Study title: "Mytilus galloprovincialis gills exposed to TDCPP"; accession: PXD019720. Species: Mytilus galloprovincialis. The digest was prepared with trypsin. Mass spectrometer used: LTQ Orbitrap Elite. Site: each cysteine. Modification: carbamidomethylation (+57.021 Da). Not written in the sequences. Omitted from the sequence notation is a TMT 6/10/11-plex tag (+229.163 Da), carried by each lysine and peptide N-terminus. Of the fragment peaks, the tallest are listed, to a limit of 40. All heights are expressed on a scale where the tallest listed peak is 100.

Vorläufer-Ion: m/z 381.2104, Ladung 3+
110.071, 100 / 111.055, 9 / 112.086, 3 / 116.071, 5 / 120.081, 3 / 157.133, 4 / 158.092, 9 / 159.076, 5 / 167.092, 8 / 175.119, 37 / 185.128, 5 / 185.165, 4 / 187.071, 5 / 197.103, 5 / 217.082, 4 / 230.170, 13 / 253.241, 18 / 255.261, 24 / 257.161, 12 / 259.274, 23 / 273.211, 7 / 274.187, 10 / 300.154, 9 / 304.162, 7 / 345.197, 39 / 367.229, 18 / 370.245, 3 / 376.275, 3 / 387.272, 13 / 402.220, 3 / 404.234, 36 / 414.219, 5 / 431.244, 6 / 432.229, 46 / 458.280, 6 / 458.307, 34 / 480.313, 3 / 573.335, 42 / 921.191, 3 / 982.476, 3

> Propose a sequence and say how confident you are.
DSHDALVR, high

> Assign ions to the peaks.
- imm. H, 110.071
- b2, 432.229
- y5, 573.335
- b1, 345.197
- y1, 175.119
- a2, 404.234
- y4, 458.307
- y3, 387.272
- whole tag, 230.170
- y2-NH3, 257.161
- y2, 274.187
- y1-NH3, 158.092
- internal-DAL, 300.154
- internal-AL, 185.128
- b2-H2O, 414.219
- internal-DA, 187.071
- internal-DA-CO, 159.076
- internal-AL-CO, 157.133
- y3-NH3, 370.245
- imm. R-NH3, 112.086

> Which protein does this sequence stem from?
Tyrosine-protein kinase (MGAL_10B049255, A0A8B6GCL8), residues 17 to 24.

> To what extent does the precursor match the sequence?
Compared with the calculated m/z (381.2103), the error amounts to +0.3 ppm.

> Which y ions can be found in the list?
y1, y2, y3, y4 and y5.